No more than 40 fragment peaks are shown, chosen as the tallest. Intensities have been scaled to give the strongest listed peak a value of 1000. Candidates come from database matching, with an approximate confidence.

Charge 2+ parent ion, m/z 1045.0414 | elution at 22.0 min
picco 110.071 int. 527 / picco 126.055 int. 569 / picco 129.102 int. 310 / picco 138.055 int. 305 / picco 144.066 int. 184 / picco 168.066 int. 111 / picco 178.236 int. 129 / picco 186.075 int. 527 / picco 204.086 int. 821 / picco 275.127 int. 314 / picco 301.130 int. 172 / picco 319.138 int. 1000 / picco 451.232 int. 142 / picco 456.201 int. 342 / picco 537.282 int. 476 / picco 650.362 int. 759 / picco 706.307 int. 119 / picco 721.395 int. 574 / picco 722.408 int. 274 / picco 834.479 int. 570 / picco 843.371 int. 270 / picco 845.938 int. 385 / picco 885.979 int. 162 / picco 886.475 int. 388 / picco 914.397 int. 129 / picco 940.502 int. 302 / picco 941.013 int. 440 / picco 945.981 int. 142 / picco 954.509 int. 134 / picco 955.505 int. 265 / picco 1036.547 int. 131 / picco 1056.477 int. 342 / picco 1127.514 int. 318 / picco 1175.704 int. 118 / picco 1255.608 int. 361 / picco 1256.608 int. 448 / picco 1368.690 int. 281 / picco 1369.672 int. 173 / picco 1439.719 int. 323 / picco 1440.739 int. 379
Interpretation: AKAEHLAIKAAAAHSYHHY
Confidence: very high
Alternatives: -
Chemical formula: C95H141N29O25
Error: +1.4 ppm
Matched intensity: 59%
Bonds covered: 12 of 18
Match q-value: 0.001
From protein: Cuticle protein 65-like (LOC103514026, A0A1S3DAU1)
Species: Diaphorina citri
What each peak is:
110.071,immonium H
275.127,int. HH
301.130,y2-H2O
319.138,y2
451.232,int. AEHL
456.201,y3
537.282,b5
650.362,b6
706.307,y5
721.395,b7
834.479,b8
843.371,y6
885.979,b17^2+
914.397,y7
945.981,b18-NH3^2+
954.509,b18^2+
1036.547,p-NH3^2+
1056.477,y9
1127.514,y10
1175.704,b12
1255.608,y11
1256.608,y11 isotope
1368.690,y12
1439.719,y13

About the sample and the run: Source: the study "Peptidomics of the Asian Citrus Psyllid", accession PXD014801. Source species: Diaphorina citri. A protease was not used on the sample before the peptides were measured. Measurements were performed with Orbitrap Fusion Lumos as the instrument.